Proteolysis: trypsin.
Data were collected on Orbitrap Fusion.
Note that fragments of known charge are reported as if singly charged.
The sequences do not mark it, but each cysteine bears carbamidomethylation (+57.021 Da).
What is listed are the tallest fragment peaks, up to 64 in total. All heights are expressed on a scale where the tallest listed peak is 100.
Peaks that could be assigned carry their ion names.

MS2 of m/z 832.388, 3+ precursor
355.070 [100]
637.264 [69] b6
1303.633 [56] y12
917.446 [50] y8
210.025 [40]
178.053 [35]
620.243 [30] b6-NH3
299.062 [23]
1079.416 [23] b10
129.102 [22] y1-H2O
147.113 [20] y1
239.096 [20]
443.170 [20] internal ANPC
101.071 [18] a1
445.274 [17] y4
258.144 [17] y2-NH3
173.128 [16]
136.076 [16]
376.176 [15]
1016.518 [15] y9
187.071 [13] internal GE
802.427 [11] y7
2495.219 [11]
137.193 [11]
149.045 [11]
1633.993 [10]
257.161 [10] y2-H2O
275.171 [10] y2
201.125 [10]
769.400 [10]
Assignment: QDHAANPCGQIGETVDLDEAVQK
Match probability: 0.90
Chemical formula: C102H163N31O40S
Intensity explained: 55%
Bond coverage: 9 of 22
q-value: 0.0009
Precursor neutral mass: 2494.142 Da
Order not fixed by the main ion series: Q1-N6, P7-Q10, G12-T14, L17-E19, A20-V21